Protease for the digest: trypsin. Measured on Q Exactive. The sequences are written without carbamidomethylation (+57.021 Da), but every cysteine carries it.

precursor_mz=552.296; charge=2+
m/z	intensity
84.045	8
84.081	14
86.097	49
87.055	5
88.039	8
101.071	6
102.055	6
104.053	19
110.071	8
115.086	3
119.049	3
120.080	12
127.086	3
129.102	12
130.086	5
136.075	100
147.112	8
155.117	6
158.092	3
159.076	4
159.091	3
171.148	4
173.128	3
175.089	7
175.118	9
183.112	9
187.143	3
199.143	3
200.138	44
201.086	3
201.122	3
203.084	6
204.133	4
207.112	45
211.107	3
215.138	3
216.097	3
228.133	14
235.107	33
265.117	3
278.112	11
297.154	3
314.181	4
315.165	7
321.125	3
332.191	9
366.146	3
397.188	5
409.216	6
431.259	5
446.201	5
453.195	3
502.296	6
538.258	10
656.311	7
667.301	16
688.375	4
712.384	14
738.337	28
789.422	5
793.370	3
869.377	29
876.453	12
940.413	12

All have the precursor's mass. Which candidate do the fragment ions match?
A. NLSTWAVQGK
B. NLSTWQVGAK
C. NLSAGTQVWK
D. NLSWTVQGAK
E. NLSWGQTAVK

A, which is NLSTWAVQGK. Matched b and y ions stand at 10 for A, 7 for B, 5 for C, 6 for D and 5 for E.

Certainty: 99%
Assigned peaks: immonium Q-NH3 = 84.045, immonium K-NH3 = 84.081, immonium L/I = 86.097, a1 = 87.055, immonium Q = 101.071, y1-H2O = 129.102, y1-NH3 = 130.086, y1 = 147.112, immonium W = 159.091, a2 = 200.138, y2 = 204.133, b2-NH3 = 211.107, b2 = 228.133, b3-H2O = 297.154, y3-H2O = 314.181, b3 = 315.165, y3 = 332.191, y4 = 431.259, internal-STWA = 446.201, y5 = 502.296, y6 = 688.375, y7 = 789.422, y8 = 876.453
Further peaks fit a co-eluting peptide: YAMAEEFSR, 2+, precursor 552.25. Ions: y1 = 175.118, b2 = 235.107, b3 = 366.146, y3 = 409.216, y4 = 538.258, y5 = 667.301, y6 = 738.337, y7 = 869.377, y8 = 940.413